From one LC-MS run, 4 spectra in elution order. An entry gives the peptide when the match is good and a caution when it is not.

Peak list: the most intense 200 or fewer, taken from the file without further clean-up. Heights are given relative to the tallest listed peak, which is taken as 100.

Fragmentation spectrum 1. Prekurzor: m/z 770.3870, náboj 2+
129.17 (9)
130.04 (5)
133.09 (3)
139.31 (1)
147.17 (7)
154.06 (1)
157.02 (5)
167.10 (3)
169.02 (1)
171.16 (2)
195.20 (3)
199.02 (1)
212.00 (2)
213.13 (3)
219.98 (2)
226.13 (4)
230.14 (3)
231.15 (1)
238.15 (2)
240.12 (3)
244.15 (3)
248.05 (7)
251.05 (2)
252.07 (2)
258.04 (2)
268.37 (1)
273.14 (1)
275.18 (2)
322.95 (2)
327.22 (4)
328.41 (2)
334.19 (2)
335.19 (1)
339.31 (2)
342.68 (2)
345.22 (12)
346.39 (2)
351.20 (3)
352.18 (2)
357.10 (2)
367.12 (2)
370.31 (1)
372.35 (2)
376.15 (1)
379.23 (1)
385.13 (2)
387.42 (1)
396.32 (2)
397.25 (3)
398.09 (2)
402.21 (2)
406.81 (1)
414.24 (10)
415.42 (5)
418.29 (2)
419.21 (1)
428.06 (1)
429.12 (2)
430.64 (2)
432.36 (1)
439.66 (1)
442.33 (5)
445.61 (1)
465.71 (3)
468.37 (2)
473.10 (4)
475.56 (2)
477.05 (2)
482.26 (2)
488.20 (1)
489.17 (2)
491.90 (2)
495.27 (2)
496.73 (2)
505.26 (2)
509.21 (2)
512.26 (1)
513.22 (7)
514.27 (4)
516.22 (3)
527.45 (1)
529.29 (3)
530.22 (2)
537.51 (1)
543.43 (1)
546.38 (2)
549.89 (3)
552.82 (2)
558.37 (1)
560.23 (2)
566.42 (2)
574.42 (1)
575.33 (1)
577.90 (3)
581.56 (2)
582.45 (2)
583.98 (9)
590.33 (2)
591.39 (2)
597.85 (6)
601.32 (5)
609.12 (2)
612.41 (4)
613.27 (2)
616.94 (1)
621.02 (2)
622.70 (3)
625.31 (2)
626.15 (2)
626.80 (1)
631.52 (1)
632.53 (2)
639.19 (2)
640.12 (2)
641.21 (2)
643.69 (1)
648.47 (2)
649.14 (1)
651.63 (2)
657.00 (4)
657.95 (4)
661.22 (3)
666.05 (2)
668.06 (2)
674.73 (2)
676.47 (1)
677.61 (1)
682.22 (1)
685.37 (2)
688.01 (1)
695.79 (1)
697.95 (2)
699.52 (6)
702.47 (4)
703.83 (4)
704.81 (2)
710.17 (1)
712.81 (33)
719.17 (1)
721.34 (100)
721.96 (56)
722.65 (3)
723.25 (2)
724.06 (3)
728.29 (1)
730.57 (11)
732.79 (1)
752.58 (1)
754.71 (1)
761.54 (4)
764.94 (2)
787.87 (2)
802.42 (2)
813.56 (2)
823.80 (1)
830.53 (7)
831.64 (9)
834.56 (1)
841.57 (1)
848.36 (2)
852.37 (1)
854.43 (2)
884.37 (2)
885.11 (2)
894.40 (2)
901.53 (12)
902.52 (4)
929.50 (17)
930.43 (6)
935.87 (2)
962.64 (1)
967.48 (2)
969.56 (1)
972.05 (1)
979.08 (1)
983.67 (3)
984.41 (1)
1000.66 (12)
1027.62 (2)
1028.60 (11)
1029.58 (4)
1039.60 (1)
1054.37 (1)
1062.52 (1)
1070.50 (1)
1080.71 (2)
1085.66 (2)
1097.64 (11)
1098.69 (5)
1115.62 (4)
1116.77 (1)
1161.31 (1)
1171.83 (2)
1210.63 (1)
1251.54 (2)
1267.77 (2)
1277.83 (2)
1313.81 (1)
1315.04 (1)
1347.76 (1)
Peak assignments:
147.17,y_1
345.22,y_3
601.32,b_5
702.47,b_6
830.53,b_7
929.50,b_8
1028.60,b_9
230.14,y_2-H2O
327.22,y_3-H2O
414.24,y_4-H3PO4
513.22,y_5-H3PO4
612.41,y_6-H3PO4
1251.54,y_11-H2O
1097.64,b_10-H3PO4
129.17,a_1
802.42,a_7
901.53,a_8
1000.66,a_9
721.34,precursor-H3PO4(2+)
613.27,y_6-H3PO4 iso1
930.43,b_8 iso1
1029.58,b_9 iso1
1098.69,b_10-H3PO4 iso1
Candidates, best first:
- RNTTQTQVVS[+79.9663]PTK, secure
Calculated monoisotopic mass: 1538.7454 Da | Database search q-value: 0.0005 | Order not shown by the fragments: R1-Q5, P11-T12

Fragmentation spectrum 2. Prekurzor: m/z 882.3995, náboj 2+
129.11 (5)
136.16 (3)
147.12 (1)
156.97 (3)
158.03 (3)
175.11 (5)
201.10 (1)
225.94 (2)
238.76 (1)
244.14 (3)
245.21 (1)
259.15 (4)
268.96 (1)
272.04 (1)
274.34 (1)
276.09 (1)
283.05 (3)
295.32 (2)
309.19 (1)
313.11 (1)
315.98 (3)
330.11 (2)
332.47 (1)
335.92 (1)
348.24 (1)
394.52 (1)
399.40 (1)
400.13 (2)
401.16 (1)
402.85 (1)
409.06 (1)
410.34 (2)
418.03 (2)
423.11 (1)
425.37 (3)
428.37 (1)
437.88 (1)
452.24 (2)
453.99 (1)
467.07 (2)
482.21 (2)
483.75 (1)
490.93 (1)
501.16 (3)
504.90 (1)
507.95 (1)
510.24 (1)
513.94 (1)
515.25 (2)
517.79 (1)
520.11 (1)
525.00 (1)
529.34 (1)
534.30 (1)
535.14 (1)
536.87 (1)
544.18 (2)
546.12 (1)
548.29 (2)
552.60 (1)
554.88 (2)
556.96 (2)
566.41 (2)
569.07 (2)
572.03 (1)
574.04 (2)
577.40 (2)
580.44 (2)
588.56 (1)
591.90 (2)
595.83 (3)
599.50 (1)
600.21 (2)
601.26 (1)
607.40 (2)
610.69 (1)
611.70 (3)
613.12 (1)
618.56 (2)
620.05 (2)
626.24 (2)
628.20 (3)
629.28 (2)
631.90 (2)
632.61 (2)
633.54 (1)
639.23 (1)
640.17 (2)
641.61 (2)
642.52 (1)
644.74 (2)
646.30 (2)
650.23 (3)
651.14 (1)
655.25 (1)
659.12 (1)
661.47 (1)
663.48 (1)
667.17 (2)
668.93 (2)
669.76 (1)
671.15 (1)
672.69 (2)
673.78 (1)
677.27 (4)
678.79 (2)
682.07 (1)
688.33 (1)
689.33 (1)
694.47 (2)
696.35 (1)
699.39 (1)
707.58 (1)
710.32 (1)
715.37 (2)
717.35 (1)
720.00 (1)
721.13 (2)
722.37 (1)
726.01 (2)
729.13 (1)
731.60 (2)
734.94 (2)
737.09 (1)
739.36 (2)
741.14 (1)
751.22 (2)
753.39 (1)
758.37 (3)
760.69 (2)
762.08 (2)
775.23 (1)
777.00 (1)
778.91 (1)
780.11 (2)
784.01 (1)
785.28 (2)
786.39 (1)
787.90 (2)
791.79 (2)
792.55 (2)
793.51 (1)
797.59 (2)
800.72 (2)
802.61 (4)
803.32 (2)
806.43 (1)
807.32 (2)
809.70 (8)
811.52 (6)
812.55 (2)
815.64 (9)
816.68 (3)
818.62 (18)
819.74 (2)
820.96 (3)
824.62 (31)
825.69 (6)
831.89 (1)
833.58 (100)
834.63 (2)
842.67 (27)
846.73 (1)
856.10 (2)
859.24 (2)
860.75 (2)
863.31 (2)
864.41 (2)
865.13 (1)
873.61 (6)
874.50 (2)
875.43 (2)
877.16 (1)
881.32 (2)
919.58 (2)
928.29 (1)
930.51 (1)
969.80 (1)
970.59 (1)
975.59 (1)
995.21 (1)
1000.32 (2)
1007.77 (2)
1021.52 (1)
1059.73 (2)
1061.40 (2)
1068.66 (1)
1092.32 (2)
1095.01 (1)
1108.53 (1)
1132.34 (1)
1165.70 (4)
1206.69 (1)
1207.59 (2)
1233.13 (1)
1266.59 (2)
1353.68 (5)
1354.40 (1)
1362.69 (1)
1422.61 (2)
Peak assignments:
175.11,y_1
792.55,y_8
863.31,y_9
554.88,y_12(2+)
1165.70,y_13
1266.59,y_14
1353.68,y_15
244.14,b_2
259.15,y_2-NH3
330.11,y_3-NH3
501.16,b_5-H3PO4
739.36,b_7-H2O
129.11,a_1
628.20,a_6
833.58,precursor-H3PO4(2+)
793.51,y_8 iso1
Candidates, best first:
- RSS[+79.9663]STGTGSAMSGGLATR, favoured
- RS[+79.9663]SSTGTGSAMSGGLATR, outside chance
- RSSS[+79.9663]TGTGSAMSGGLATR, outside chance
- RSSST[+79.9663]GTGSAMSGGLATR, outside chance

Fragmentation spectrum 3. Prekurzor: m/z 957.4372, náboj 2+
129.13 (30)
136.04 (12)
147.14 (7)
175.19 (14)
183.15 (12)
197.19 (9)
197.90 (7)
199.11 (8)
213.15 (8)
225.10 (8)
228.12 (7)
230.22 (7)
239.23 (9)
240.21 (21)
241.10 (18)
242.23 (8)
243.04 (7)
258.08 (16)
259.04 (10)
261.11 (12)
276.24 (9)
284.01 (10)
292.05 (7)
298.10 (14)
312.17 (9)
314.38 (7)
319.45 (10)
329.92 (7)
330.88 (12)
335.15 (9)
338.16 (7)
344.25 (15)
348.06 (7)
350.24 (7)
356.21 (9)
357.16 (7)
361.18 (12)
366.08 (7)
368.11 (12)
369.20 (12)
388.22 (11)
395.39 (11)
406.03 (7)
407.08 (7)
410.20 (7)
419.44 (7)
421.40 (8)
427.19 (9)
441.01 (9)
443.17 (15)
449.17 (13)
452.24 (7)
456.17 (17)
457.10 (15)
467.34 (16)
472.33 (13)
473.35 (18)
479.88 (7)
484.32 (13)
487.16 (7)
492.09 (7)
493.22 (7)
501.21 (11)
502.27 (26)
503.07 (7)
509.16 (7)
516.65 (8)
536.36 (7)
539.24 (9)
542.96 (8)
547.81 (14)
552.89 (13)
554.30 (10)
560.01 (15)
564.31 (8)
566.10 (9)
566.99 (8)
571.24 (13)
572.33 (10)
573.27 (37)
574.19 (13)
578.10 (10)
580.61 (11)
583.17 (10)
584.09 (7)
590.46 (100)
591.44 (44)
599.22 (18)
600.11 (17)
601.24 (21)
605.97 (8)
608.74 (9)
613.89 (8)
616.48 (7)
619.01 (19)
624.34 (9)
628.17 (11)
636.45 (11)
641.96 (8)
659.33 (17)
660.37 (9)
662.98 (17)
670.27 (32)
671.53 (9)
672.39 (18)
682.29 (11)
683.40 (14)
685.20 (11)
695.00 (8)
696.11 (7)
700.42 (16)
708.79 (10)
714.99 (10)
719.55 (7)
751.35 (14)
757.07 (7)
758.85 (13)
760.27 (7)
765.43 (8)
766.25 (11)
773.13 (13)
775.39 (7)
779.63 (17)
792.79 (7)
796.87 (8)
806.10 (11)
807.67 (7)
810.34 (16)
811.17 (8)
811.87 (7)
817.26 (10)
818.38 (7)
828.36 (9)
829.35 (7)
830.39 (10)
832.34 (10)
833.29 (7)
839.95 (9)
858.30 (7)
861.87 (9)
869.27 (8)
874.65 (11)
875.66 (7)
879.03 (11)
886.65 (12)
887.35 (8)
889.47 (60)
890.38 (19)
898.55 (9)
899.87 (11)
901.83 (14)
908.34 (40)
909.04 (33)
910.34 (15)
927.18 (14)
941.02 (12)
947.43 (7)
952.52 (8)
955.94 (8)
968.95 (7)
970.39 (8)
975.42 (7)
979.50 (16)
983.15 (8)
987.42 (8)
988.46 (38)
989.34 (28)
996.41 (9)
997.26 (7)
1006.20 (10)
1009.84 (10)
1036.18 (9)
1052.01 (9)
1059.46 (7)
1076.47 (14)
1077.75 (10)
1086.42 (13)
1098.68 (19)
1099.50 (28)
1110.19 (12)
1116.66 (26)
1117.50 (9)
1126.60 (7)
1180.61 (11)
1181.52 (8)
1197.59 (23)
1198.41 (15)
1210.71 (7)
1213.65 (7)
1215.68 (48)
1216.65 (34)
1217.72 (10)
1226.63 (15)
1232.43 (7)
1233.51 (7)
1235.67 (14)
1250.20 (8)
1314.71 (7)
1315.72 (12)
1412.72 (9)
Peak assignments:
175.19,y_1
493.22,y_5
590.46,y_6
987.42,y_9
1086.42,y_10
1412.72,y_13
258.08,b_2
502.27,b_4
601.24,b_5
700.42,b_6
828.36,b_7
659.33,y_7-H3PO4
869.27,y_8-NH3
889.47,y_9-H3PO4
970.39,y_9-NH3
988.46,y_10-H3PO4
1116.66,y_11-H3PO4
1215.68,y_12-H3PO4
1314.71,y_13-H3PO4
240.21,b_2-H2O
369.20,b_3-H2O
484.32,b_4-H2O
682.29,b_6-H2O
683.40,b_6-NH3
1226.63,b_11-H3PO4
230.22,a_2
672.39,a_6
573.27,a_5 or y_6-NH3
908.34,precursor-H3PO4(2+)
591.44,y_6 iso1
660.37,y_7-H3PO4 iso1
890.38,y_9-H3PO4 iso1
989.34,y_10-H3PO4 iso1
1117.50,y_11-H3PO4 iso1
1216.65,y_12-H3PO4 iso1
Candidates, best first:
- KEEDVVQVTES[+79.9663]PSSGSR, favoured
- KEEDVVQVTESPSS[+79.9663]GSR, outside chance
- KEEDVVQVT[+79.9663]ESPSSGSR, outside chance

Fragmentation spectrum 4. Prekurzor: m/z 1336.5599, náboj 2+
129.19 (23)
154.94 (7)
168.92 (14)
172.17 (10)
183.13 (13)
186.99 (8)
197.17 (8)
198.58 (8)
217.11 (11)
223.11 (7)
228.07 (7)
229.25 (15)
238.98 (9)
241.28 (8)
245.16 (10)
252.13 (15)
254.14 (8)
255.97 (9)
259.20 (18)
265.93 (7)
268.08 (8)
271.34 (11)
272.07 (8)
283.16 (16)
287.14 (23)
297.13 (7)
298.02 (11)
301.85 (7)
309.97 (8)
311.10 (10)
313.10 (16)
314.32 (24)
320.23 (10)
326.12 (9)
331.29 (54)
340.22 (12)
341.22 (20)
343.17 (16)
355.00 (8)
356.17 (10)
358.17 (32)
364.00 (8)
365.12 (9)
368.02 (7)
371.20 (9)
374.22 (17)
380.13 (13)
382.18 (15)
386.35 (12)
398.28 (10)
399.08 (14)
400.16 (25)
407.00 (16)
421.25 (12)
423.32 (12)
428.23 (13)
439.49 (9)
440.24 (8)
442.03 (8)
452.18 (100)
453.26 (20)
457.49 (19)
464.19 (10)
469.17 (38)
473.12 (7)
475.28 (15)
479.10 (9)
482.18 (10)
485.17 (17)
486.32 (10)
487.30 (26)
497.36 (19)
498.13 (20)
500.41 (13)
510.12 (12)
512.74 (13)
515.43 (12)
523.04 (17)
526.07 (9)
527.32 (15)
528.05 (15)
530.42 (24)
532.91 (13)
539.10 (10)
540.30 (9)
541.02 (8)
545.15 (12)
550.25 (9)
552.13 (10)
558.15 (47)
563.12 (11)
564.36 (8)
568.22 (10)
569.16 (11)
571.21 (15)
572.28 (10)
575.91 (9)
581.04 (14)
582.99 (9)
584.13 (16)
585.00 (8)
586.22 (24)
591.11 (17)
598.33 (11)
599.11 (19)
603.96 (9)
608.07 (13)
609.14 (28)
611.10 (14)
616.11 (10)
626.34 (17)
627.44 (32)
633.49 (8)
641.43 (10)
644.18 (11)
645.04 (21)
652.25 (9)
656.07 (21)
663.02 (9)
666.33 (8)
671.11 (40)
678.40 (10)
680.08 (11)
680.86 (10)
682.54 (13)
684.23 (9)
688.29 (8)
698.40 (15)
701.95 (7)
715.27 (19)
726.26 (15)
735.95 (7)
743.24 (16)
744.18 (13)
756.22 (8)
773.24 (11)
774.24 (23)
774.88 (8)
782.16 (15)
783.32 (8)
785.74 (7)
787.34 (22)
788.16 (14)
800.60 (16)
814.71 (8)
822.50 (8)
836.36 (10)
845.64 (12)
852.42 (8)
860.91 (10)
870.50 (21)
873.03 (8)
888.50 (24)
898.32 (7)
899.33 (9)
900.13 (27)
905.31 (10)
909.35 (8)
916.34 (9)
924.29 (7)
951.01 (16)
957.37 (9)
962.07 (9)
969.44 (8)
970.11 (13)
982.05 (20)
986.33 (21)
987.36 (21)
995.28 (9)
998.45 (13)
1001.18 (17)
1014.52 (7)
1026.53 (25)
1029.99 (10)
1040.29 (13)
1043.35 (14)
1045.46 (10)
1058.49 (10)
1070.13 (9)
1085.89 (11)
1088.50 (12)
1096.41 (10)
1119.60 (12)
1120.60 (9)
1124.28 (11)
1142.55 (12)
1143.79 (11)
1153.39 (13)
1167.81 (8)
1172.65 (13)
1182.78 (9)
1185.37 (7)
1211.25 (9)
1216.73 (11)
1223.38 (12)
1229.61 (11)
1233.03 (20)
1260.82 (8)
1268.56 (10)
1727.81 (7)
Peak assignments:
331.29,y_3
498.13,y_4
787.34,y_7
986.33,y_9
1142.55,y_11
229.25,b_2
358.17,b_3
473.12,b_4
530.42,b_5
644.18,b_6
743.24,b_7
1058.49,b_10
400.16,y_4-H3PO4
487.30,y_5-H3PO4
558.15,y_6-H3PO4
898.32,y_8-NH3
888.50,y_9-H3PO4
969.44,y_9-NH3
340.22,b_3-H2O
626.34,b_6-H2O
627.44,b_6-NH3
726.26,b_7-NH3
715.27,a_7
788.16,y_7 iso1
Candidates, best first:
- VEEDGNVADEDDEIGVAQMASS[+79.9663]PSK, secure
Calculated monoisotopic mass: 2671.0844 Da | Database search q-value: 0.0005 | Order not shown by the fragments: V1-E2, A8-E10, D11-I14, G15-V16, A17-Q18, M19-S21, P23-K25

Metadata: The sample material stems from Saccharomyces cerevisiae. Protein digestion was performed with trypsin. Instrument of acquisition: Orbitrap Fusion Lumos. Fragment m/z values are accurate only to about 0.5.